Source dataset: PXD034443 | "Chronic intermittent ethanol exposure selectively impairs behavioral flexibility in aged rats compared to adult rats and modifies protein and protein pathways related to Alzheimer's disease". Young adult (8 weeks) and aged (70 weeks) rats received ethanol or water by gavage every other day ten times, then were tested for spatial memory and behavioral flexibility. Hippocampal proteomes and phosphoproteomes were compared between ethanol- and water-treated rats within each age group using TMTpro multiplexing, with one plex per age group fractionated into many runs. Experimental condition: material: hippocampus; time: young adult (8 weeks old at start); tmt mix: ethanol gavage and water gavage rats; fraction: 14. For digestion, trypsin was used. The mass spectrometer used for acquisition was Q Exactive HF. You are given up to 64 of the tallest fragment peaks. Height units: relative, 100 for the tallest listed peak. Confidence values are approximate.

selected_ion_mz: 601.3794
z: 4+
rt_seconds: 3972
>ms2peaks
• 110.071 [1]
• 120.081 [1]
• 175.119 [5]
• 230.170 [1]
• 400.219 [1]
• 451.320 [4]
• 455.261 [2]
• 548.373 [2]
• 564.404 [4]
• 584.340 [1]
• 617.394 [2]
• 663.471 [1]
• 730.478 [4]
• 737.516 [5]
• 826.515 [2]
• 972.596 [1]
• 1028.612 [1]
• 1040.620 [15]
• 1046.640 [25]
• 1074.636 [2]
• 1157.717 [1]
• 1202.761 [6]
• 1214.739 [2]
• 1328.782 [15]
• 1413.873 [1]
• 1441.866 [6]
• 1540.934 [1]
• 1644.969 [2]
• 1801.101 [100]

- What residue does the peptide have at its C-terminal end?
  Lysine (K).

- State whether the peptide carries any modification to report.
  Yes. Present: a TMTpro tag on the N-terminus, a TMTpro tag on K1 and a TMTpro tag on K14.

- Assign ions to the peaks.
  m/z 451.32: y1
m/z 564.40: y2
m/z 663.47: y3
m/z 737.52: b1
m/z 1157.72: b5
m/z 1214.74: b6
m/z 1328.78: b7
m/z 1441.87: b8
m/z 1540.93: b9
m/z 1413.87: a8

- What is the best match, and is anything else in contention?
    (+304.21)-K(+304.21)PPPEGNIVAQVIK(+304.21) - 99%

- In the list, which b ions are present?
  b1, b5, b6, b7, b8 and b9.